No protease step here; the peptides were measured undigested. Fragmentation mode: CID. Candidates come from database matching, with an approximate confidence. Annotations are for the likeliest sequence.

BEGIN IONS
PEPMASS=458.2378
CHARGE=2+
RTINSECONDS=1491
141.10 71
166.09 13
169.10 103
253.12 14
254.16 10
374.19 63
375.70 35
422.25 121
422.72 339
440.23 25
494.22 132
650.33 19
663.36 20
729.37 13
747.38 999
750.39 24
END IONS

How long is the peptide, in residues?
The peptide has 9 residues.

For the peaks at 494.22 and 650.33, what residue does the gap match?
The separation is 156.11, consistent with arginine (R) at residue mass 156.10.

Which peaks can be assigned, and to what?
y1	166.09
y2	253.12
y5	494.22
y6	650.33
y7	747.38
y7++	374.19
y8++	422.72
b2	169.10
b4	422.25
b7	663.36
b8	750.39
b8++	375.70
y7-H2O	729.37
a2	141.10
internal PR	254.16

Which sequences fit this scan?
* APPRPGSSF, firm, 99%

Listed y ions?
y1, y2, y5, y6, y7 and y8.

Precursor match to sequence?
A theoretical m/z of 458.2378 puts the error at 0.0 ppm.

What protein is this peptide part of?
ATP-dependent RNA helicase DDX42 (DDX42, Q86XP3), residues 247 to 255.